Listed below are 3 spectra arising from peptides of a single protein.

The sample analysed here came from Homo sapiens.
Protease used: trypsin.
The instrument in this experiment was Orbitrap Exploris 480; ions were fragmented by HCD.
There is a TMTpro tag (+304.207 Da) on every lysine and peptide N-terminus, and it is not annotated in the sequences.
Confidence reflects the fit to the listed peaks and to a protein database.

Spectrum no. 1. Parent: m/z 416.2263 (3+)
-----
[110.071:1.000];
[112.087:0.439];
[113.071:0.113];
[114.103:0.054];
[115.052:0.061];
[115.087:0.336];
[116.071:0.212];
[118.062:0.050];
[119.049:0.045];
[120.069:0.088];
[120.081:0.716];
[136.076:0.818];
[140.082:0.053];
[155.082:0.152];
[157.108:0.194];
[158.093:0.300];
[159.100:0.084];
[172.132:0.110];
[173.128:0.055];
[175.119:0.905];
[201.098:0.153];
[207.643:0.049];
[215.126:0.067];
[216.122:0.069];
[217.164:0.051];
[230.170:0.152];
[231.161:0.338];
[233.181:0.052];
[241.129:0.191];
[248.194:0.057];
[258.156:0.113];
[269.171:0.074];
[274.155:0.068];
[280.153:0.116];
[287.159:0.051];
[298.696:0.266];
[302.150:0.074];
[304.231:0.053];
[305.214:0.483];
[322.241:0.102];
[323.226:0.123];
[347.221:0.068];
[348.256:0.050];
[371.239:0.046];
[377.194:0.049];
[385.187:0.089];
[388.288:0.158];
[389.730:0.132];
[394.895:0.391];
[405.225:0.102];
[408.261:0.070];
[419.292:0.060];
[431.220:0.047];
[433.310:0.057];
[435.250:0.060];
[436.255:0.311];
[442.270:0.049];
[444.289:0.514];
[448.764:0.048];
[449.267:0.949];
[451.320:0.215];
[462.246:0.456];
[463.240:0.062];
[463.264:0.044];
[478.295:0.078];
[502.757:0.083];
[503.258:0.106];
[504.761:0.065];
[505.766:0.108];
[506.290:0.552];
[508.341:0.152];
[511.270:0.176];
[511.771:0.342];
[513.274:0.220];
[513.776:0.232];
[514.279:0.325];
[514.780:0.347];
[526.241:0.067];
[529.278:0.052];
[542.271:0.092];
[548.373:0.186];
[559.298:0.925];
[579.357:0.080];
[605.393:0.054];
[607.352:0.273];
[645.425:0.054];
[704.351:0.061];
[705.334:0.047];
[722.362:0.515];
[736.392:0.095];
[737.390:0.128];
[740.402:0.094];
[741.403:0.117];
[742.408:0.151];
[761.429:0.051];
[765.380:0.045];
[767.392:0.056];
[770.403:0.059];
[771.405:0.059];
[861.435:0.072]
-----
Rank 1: RYPGFM(+15.99)R - 98%
Peaks accounted for: 112.087 [imm(R-NH3)], 120.081 [imm(F)], 136.076 [imm(Y)], 157.108 [y1-H2O], 158.093 [y1-NH3], 175.119 [y1], 231.161 [b1++], 258.156 [y2-CH4SO], 305.214 [intact tag], 389.730 [b4++], 394.895 [prec-CH4SO+++], 405.225 [y3-CH4SO], 462.246 [y4-CH4SO], 463.264 [b5++], 526.241 [y4], 559.298 [y5-CH4SO], 607.352 [b2-NH3], 722.362 [y6-CH4SO], 761.429 [b4-NH3]

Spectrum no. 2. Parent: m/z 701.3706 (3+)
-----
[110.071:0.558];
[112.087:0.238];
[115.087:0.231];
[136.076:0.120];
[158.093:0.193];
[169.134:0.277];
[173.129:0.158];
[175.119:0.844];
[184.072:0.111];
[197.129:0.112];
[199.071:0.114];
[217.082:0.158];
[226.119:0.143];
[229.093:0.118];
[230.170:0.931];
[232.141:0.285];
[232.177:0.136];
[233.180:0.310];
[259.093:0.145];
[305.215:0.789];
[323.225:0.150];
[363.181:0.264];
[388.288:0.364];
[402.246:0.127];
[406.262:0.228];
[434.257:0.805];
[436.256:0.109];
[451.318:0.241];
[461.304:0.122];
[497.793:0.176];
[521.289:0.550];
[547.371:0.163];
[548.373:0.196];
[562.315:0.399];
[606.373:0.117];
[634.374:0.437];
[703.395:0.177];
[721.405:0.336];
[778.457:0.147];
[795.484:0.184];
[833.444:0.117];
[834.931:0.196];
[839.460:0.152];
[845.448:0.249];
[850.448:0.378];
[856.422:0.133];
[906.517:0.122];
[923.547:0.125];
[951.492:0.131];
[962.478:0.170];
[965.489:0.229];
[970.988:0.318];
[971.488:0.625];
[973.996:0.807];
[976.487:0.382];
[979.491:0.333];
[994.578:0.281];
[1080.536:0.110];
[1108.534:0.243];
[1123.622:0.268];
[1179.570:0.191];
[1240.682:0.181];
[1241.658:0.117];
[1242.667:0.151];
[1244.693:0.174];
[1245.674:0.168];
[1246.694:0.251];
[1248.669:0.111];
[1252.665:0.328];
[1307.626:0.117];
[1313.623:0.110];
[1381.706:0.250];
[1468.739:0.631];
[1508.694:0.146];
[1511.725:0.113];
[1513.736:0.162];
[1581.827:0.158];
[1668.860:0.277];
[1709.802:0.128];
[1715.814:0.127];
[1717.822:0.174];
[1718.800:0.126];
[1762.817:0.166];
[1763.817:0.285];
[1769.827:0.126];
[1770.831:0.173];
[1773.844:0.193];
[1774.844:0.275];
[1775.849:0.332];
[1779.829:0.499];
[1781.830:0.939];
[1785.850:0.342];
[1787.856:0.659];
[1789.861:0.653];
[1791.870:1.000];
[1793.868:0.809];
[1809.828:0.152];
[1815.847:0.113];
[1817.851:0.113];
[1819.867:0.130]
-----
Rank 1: ESLSEEEAQKMGR - 99%
Peaks accounted for: 112.087 [imm(R-NH3)], 158.093 [y1-NH3], 175.119 [y1], 232.141 [y2], 305.215 [intact tag], 363.181 [y3], 406.262 [a1], 434.257 [b1], 497.793 [y6++], 521.289 [b2], 562.315 [y7++], 606.373 [a3], 634.374 [b3], 703.395 [b4-H2O], 721.405 [b4], 778.457 [y4-NH3], 795.484 [y4], 834.931 [y12++], 850.448 [b5], 906.517 [y5-NH3], 923.547 [y5], 951.492 [a6], 979.491 [b6], 994.578 [y6], 1080.536 [a7], 1108.534 [b7], 1123.622 [y7], 1179.570 [b8], 1252.665 [y8], 1307.626 [b9], 1381.706 [y9], 1468.739 [y10], 1581.827 [y11], 1668.860 [y12]

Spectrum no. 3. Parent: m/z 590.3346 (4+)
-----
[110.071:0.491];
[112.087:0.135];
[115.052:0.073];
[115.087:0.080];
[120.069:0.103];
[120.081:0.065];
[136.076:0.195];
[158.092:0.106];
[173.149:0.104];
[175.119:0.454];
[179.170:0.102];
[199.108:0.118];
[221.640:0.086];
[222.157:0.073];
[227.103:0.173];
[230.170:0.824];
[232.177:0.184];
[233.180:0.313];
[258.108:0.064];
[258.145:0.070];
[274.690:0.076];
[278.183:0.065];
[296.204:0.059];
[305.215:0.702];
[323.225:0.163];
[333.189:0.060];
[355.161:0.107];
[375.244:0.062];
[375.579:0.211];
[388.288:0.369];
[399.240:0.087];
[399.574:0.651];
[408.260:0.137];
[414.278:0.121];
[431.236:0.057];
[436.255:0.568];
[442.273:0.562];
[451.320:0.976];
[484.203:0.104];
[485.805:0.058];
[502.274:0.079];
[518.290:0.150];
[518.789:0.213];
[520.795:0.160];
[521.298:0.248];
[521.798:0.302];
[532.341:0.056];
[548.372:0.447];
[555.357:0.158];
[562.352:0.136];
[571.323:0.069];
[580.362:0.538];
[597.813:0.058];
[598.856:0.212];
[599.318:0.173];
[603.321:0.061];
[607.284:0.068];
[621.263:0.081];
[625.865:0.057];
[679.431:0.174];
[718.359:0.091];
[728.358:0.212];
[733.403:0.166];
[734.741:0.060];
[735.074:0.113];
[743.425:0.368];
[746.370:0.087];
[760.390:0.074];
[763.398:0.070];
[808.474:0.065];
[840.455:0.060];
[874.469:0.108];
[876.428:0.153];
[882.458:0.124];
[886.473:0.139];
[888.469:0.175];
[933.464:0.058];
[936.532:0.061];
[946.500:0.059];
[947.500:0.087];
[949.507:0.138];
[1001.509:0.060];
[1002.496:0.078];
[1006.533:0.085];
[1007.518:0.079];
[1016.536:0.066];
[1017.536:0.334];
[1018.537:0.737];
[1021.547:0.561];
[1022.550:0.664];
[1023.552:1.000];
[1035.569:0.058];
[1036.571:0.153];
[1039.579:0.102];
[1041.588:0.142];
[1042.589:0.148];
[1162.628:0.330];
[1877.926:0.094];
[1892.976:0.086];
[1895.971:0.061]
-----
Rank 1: MGRKDPEQEVEK - 99%
Peaks accounted for: 112.087 [imm(R-NH3)], 305.215 [intact tag], 355.161 [PEQ internal], 399.574 [b5+++], 408.260 [a1], 436.255 [b1], 451.320 [y1], 484.203 [PEQE internal], 532.341 [b4-H2O++], 562.352 [y2-H2O], 580.362 [y2], 598.856 [b5++], 679.431 [y3], 808.474 [y4], 840.455 [b9++], 936.532 [y5], 1162.628 [y7]

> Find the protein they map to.
Serrate RNA effector molecule homolog (SRRT, Q9BXP5).

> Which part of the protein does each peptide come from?
RYPGFMR (443-449), ESLSEEEAQKMGR (678-690), MGRKDPEQEVEK (688-699).

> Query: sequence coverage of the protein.
Out of 876 residues, 29; that is 3%.